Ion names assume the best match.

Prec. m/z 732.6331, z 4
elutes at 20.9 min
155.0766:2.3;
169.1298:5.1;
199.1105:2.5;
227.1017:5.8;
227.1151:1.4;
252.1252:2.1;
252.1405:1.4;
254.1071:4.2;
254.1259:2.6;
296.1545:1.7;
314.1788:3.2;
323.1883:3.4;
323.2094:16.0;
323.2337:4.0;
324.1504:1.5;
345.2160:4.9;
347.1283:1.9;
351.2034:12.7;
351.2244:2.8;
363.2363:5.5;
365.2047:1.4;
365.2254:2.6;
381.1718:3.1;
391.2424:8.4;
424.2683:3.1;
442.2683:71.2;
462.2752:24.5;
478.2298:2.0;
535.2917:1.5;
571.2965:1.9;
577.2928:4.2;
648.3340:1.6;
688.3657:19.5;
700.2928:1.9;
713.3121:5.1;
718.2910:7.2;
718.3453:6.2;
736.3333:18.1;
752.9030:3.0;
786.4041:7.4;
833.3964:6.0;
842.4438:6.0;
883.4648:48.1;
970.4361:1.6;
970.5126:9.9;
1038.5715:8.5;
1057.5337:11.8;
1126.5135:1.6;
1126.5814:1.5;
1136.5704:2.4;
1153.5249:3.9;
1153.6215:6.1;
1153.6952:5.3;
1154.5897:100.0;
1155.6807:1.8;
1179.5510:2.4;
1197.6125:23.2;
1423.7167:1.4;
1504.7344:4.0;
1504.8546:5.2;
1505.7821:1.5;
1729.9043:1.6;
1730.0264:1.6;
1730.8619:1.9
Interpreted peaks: 199.11 is int PT | 227.10 is int PE | 252.14 is int PGP | 345.22 is y3 | 347.13 is b4-H2O | 351.20 is int PGPV | 365.23 is int PPVA | 391.24 is int PPPV | 424.27 is y4-H2O | 442.27 is y4 | 462.28 is int PPPVA | 478.23 is int PEPGP | 535.29 is int PGPVPS | 571.30 is y5 | 718.35 is b8-H2O | 736.33 is b8 | 752.90 is y15^2 | 786.40 is y7 | 833.40 is b9 | 883.46 is y8 | 970.51 is y9 | 1057.53 is y10 | 1126.58 is b12 | 1136.57 is y11-H2O | 1154.59 is y11 | 1179.55 is b13-H2O | 1197.61 is b13 | 1423.72 is b15 | 1504.73 is y15 | 1730.86 is y17
Proposed peptide: YGGSVGSQPPPVAPEPGPVPSSPSQEPPTK [strong]
Modifications: none | Backbone bonds with an ion: 13 of 29 | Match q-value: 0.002 | Precursor neutral mass: 2926.503 Da | Order not fixed by the main ion series: Y1-Q8, P10-V12, P14-E15, P16-V19, S24-Q25, P28-K30

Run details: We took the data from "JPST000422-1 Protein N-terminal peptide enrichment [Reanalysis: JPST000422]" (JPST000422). Sample conditions: run type: fraction series; organism: Homo sapiens; strain: HEK293T; material: cells; extract: TrypN digest, SCX salt gradient fractionation; fraction: SCX fraction 15. Proteins were subjected to digestion with trypsin. The instrument used was Orbitrap Fusion Lumos.